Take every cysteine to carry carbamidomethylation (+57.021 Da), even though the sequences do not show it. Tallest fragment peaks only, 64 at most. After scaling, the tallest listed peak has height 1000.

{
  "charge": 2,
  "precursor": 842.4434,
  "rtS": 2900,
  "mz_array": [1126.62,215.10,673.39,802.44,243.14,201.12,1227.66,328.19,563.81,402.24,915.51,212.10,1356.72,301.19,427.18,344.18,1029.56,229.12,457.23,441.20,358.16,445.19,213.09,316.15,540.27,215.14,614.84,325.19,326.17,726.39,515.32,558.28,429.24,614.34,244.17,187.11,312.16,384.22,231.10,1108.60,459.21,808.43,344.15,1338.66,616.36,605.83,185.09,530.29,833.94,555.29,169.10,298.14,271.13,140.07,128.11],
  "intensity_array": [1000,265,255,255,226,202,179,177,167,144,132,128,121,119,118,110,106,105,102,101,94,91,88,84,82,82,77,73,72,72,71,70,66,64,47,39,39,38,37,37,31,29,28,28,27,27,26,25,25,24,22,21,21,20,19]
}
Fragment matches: 244.17 y2, 301.19 y3, 402.24 y4, 515.32 y5, 616.36 y6, 673.39 y7, 802.44 y8, 915.51 y9, 1029.56 y10, 1126.62 y11, 563.81 y11(2+), 1227.66 y12, 614.34 y12(2+), 1356.72 y13, 215.10 b2, 328.19 b3, 457.23 b4, 558.28 b5, 384.22 y4-H2O, 1108.60 y11-H2O, 605.83 y12-NH3(2+), 726.39 y14-H2O(2+), 540.27 b5-H2O, 187.11 a2, 429.24 a4, 530.29 a5, 833.94 prec-NH3(2+), 201.12 internal DI-CO, 212.10 internal PN, 213.09 internal ET-H2O, 215.14 internal TL, 229.12 internal DI, 231.10 internal ET, 243.14 internal IE, 325.19 internal PNL, 326.17 internal IET-H2O, 344.18 internal IET, 358.16 internal DIE, 459.21 internal DIET, 614.84 y12(2+)+i
Candidate: VDIETPNLEGTLTGPK
Certainty: high, 99%
PTMs: none
Elemental formula: C73H122N18O27
Calculated mass: 1682.8727 Da
Precursor error: -0.3 ppm
Bond coverage: 13 of 15
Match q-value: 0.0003
Protein: AHNAK nucleoprotein (Ahnak, E9Q616)
Organism: Mus musculus
Residues the ladder does not order: V1-D2, P15-K16

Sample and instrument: The sample derives from Mus musculus. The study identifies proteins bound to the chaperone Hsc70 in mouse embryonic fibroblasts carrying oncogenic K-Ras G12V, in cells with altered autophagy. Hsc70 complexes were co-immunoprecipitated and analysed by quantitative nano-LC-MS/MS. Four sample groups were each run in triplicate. Sample details: strain: mouse embryonic fibroblasts, K-Ras G12V; material: cells; extract: Hsc70 co-immunoprecipitation. Protease used: trypsin. The data come from Q Exactive.